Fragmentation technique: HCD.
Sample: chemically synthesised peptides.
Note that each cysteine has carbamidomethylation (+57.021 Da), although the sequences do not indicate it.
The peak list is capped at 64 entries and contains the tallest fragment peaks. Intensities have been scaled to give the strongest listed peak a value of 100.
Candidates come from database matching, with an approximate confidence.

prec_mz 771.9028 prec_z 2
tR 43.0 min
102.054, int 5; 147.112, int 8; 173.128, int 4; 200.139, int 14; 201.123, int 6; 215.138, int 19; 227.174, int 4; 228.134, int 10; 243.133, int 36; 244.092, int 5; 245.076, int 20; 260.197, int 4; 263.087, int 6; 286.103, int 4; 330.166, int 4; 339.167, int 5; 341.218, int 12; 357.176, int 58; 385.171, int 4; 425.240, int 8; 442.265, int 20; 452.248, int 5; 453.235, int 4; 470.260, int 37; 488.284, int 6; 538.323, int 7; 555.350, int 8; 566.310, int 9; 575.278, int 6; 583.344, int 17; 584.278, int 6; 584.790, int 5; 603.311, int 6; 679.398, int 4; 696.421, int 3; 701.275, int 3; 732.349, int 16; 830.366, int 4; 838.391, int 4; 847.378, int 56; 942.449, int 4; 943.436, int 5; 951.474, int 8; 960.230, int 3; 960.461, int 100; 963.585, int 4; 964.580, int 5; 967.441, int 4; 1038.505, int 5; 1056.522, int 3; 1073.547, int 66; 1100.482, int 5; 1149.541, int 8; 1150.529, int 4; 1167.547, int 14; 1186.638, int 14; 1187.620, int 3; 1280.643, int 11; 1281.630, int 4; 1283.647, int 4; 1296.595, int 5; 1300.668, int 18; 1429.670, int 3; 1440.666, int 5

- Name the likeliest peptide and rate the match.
  - IENLLLDEDNNIK (0.99)

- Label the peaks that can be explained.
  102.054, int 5 immonium E; 147.112, int 8 y1+; 173.128, int 4 unknown; 200.139, int 14 internal NL-CO; 201.123, int 6 unknown; 215.138, int 19 a2+; 227.174, int 4 internal LL; 228.134, int 10 internal NL; 243.133, int 36 b2+; 244.092, int 5 internal EN; 245.076, int 20 internal DE; 260.197, int 4 y2+; 263.087, int 6 unknown; 286.103, int 4 unknown; 330.166, int 4 unknown; 339.167, int 5 b3-H2O+; 341.218, int 12 internal NLL; 357.176, int 58 b3+; 385.171, int 4 unknown; 425.240, int 8 unknown; 442.265, int 20 a4+; 452.248, int 5 b4-H2O+; 453.235, int 4 b4-NH3+; 470.260, int 37 b4+; 488.284, int 6 y4+; 538.323, int 7 unknown; 555.350, int 8 a5+; 566.310, int 9 unknown; 575.278, int 6 unknown; 583.344, int 17 b5+; 584.278, int 6 unknown; 584.790, int 5 unknown; 603.311, int 6 y5+; 679.398, int 4 b6-NH3+; 696.421, int 3 b6+; 701.275, int 3 unknown; 732.349, int 16 y6+; 830.366, int 4 unknown; 838.391, int 4 unknown; 847.378, int 56 y7+; 942.449, int 4 y8-H2O+; 943.436, int 5 y8-NH3+; 951.474, int 8 unknown; 960.230, int 3 unknown; 960.461, int 100 y8+; 963.585, int 4 unknown; 964.580, int 5 unknown; 967.441, int 4 unknown; 1038.505, int 5 b9-NH3+; 1056.522, int 3 y9-NH3+; 1073.547, int 66 y9+; 1100.482, int 5 unknown; 1149.541, int 8 unknown; 1150.529, int 4 unknown; 1167.547, int 14 unknown; 1186.638, int 14 y10+; 1187.620, int 3 unknown; 1280.643, int 11 unknown; 1281.630, int 4 unknown; 1283.647, int 4 y11-NH3+; 1296.595, int 5 unknown; 1300.668, int 18 y11+; 1429.670, int 3 unknown; 1440.666, int 5 unknown

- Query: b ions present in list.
  b2, b3, b4, b5 and b6.

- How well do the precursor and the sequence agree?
  The m/z should be 771.9041 in theory, so the error is -1.7 ppm.

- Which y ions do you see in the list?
  y1, y2, y4, y5, y6, y7, y8, y9, y10 and y11.

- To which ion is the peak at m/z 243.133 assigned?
  Ion: b2+. m/z: 243.133. Corresponds to the first 2 residues (IE), charge 1+.